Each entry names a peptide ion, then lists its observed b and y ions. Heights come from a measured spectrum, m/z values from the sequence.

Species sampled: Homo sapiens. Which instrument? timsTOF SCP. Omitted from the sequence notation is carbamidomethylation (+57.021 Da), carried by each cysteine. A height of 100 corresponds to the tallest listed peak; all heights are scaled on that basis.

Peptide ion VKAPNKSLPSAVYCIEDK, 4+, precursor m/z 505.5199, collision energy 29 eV
228.171 31 b2
262.140 100 y2
299.208 36 b3
391.182 68 y3
414.184 62 y6^2+
504.266 49 y4
511.803 73 b10^2+
547.322 75 b11^2+
591.279 22 y10^2+
596.856 85 b12^2+
638.398 11 b6
664.297 70 y5
827.360 56 y6
838.515 52 b8
896.451 59 y16^2+

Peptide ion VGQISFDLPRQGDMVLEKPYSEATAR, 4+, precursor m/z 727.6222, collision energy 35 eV
246.156 60 y2
285.156 65 b3
347.204 47 y3
398.240 30 b4
418.241 34 y4
447.719 100 y8^2+
485.272 54 b5
511.767 93 y9^2+
547.283 57 y5
634.315 20 y6
649.846 44 b12^2+
747.367 32 b7
797.379 70 y7
894.432 88 y8
1022.527 20 y9
1264.653 28 y11

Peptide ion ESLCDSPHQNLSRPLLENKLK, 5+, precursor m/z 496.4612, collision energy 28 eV
217.082 70 b2
260.197 42 y2
372.734 100 y6^2+
388.292 57 y3
502.335 54 y4
599.369 79 y10^2+
631.377 72 y5
655.911 50 y11^2+
712.933 38 y12^2+
744.461 23 y6
776.962 44 y13^2+
845.492 23 y14^2+
857.545 71 y7
926.367 27 b8
954.598 9 y8

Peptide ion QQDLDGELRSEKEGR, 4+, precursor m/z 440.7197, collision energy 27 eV
232.140 52 y2
361.183 17 y3
372.151 17 b3
431.230 43 y7^2+
485.235 21 b4
487.773 73 y8^2+
489.278 47 y4
552.294 23 y9^2+
580.805 100 y10^2+
618.321 9 y5
638.318 87 y11^2+
694.860 16 y12^2+
705.353 13 y6

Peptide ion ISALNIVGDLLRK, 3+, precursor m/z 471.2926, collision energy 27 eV
499.287 98 b5
644.409 66 y5
649.893 100 y12^2+
701.430 33 y6
800.499 73 y7

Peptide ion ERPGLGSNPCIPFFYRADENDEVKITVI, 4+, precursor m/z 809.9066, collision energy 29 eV
286.151 39 b2
406.206 31 b8^2+
454.733 37 b9^2+
458.771 44 y8^2+
534.748 100 b10^2+
553.309 22 b5
573.397 15 y5
591.290 45 b11^2+
639.817 48 b12^2+
672.465 58 y6
697.363 46 b7
801.508 13 y7
811.406 22 b8
916.535 35 y8
979.997 16 y16^2+
1028.523 52 y17^2+
1030.578 16 y9
1068.489 14 b10
1085.065 13 y18^2+

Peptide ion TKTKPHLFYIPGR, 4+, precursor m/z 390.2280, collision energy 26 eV
230.150 15 b2
329.193 100 y3
331.198 18 b3
347.206 32 b6^2+
442.277 25 y4
459.293 15 b4
477.282 20 b8^2+
501.780 23 y8^2+
550.306 20 y9^2+
605.341 15 y5
693.404 11 b6
806.488 18 b7
953.557 3 b8

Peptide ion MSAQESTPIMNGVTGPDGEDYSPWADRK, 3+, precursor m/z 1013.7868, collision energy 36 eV
219.080 64 b2
303.214 39 y2
418.175 54 b4
511.756 62 y8^2+
547.218 100 b5
569.270 47 y9^2+
634.250 58 b6
662.302 50 y11^2+
735.298 33 b7
768.342 50 y13^2+
772.410 38 y6
847.376 38 y15^2+
859.442 8 y7
925.421 35 y17^2+
982.443 78 y18^2+
1022.505 63 y8
1153.031 85 y21^2+
1247.071 53 y23^2+
1311.593 22 y24^2+

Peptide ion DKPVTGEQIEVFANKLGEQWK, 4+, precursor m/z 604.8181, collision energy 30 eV
244.129 63 b2
324.161 41 y5^2+
333.192 31 y2
341.182 57 b3
440.250 38 b4
444.751 56 y7^2+
501.772 34 y8^2+
537.291 60 y9^2+
541.298 34 b5
590.293 8 y4
598.320 34 b6
610.825 100 y10^2+
647.315 62 y5
660.359 65 y11^2+
707.864 34 b13^2+
724.880 69 y12^2+
727.362 59 b7
760.399 29 y6
781.422 37 y13^2+
828.933 73 b15^2+
855.421 26 b8
888.494 31 y7
1002.537 34 y8
1073.574 7 y9
1196.616 29 b11

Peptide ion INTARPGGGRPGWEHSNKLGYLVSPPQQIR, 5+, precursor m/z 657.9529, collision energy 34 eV
288.203 38 y2
321.190 10 y5^2+
329.182 24 b3
369.716 30 y6^2+
413.233 29 y7^2+
416.262 28 y3
490.773 40 b10^2+
544.320 47 y4
556.320 20 b5
641.373 100 y5
725.371 23 b14^2+
738.426 12 y6
767.416 14 b8
825.458 12 y7
837.416 20 b16^2+
850.478 9 y15^2+

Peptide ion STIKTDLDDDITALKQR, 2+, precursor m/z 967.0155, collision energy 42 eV
303.178 75 y2
430.266 89 b4
431.272 100 y3
531.314 78 b5
544.357 56 y4
615.394 52 y5
646.341 42 b6
759.425 89 b7
989.479 71 b9
1059.579 33 y9
1174.606 15 y10